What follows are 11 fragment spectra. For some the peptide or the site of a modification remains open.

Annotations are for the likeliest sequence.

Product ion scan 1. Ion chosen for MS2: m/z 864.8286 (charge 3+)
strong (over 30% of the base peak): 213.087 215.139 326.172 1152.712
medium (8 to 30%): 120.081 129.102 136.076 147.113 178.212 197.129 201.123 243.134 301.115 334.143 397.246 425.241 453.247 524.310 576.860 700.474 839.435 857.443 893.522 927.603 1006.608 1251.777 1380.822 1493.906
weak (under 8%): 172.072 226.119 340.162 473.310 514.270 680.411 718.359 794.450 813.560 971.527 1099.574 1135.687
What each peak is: nothing assigned
Sequence: none found

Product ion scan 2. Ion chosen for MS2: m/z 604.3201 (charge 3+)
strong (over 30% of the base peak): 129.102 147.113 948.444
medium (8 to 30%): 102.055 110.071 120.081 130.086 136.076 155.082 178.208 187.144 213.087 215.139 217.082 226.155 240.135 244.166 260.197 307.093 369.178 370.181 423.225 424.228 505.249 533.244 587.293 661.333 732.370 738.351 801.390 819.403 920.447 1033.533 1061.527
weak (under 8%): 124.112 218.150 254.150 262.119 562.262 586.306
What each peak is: nothing assigned
Sequence: no reliable match

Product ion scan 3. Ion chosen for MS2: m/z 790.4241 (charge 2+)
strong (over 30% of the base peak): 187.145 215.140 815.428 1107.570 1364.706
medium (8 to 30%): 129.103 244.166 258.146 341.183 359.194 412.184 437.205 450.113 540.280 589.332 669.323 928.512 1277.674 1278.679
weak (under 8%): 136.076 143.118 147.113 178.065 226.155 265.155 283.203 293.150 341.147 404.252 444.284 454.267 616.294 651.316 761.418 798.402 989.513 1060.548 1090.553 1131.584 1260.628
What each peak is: nothing assigned
Sequence: unknown

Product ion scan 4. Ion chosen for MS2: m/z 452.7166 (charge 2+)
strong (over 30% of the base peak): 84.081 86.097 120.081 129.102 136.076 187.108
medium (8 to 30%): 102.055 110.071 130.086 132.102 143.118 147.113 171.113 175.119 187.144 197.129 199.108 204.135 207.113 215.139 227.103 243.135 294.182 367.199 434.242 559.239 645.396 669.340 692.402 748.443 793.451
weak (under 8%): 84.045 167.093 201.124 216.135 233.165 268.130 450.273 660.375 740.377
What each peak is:
m/z 84.081: immonium K-NH3
m/z 86.097: immonium L/I
m/z 129.102: y1-H2O
m/z 130.086: y1-NH3
m/z 136.076: immonium Y
m/z 147.113: y1
m/z 187.108: y2-NH3
m/z 204.135: y2
m/z 367.199: y3
Sequence: KLT(ph)N(deam)YGK, probability 35%; alternatively KLT(ph)NYGK isolated at M+1, probability 35%; alternatively KLTN(deam)Y(ph)GK, probability 20%

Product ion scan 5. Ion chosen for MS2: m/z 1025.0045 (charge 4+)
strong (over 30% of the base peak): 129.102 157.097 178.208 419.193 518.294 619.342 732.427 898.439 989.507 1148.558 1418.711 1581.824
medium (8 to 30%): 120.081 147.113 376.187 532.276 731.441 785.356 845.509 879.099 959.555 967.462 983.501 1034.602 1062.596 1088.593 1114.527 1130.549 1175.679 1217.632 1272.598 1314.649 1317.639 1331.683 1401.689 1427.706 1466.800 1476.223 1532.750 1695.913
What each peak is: nothing assigned
Sequence: not identified

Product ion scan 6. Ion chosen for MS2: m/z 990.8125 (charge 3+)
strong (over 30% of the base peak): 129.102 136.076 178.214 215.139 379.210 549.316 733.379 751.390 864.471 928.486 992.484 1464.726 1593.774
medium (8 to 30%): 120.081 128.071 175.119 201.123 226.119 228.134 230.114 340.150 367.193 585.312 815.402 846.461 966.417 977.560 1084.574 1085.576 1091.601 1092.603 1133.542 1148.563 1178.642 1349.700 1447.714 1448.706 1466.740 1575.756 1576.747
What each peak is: nothing assigned
Sequence: unknown

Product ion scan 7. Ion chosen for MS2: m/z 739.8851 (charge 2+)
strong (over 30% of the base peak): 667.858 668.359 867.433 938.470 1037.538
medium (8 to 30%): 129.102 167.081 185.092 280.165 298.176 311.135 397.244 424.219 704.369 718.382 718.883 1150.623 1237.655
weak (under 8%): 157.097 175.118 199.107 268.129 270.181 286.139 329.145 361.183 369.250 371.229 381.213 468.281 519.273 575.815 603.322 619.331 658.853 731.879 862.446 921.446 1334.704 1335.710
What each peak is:
m/z 157.097: PS-CO internal
m/z 167.081: PS-H2O internal
m/z 175.118: y1
m/z 185.092: PS internal
m/z 280.165: PSI-H2O internal
m/z 298.176: PSI internal
m/z 361.183: y3
m/z 371.229: SIVA internal
m/z 397.244: PSIV internal
m/z 468.281: PSIVA internal
m/z 519.273: y9²⁺
m/z 575.815: y10²⁺
m/z 603.322: y5
m/z 619.331: y11²⁺
m/z 658.853: y12-H2O²⁺
m/z 667.858: y12²⁺
m/z 668.359: y12²⁺ M+1
m/z 704.369: y6
m/z 867.433: y7
m/z 921.446: y8-NH3
m/z 938.470: y8
m/z 1037.538: y9
m/z 1150.623: y10
m/z 1237.655: y11
m/z 1334.704: y12
m/z 1335.710: y12 M+1
Sequence: (ac)-TPSIVAYTNKGER isolated at M+1, probability 99%
Order not fixed by the main ion series: N9-K10, G11-E12

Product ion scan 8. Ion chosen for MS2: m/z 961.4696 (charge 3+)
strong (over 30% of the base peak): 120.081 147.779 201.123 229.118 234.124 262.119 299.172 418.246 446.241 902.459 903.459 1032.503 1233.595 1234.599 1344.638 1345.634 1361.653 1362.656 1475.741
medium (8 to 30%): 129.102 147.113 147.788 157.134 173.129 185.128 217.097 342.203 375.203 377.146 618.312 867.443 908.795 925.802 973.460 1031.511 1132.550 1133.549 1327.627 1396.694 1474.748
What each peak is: nothing assigned
Sequence: none found

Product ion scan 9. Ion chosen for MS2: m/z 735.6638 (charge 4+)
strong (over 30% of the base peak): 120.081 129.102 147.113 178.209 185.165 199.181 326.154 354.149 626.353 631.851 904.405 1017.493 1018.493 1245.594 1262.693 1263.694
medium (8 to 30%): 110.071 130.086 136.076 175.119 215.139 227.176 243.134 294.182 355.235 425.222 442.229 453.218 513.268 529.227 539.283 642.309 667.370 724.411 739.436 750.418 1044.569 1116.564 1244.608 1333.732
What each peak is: nothing assigned
Sequence: no peptide assigned

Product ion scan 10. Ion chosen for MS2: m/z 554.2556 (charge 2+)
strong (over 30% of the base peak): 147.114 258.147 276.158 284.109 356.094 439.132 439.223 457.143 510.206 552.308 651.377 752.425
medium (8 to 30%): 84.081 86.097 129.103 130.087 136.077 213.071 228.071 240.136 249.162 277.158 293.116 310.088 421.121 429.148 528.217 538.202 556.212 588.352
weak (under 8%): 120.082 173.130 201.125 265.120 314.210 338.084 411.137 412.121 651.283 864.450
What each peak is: nothing assigned
Sequence: no peptide assigned

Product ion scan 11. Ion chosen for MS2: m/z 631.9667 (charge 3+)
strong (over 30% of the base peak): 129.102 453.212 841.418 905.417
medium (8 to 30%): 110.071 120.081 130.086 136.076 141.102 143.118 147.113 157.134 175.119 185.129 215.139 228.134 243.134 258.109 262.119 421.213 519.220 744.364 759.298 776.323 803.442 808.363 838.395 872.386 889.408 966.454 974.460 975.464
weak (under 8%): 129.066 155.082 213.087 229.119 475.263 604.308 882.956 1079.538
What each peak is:
m/z 120.081: immonium F
m/z 129.066: b2
m/z 175.119: y1
m/z 258.109: b3
m/z 421.213: y8-CH4SO²⁺
m/z 453.212: y8²⁺
m/z 475.263: y4
m/z 519.220: b5
m/z 604.308: y5
m/z 744.364: y7-CH4SO
m/z 759.298: b7-NH3
m/z 776.323: b7
m/z 808.363: y7
m/z 841.418: y8-CH4SO
m/z 872.386: b8-NH3
m/z 889.408: b8
m/z 905.417: y8
Sequence: AGENFEQIVPGM(ox)EQTAR isolated at M+1, probability 99%
Order not fixed by the main ion series: A1-G2, N4-F5, E6-Q7, G11-M12, Q14-A16

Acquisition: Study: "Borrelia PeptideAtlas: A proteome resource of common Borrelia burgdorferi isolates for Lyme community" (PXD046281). The origin of the sample is Borreliella burgdorferi.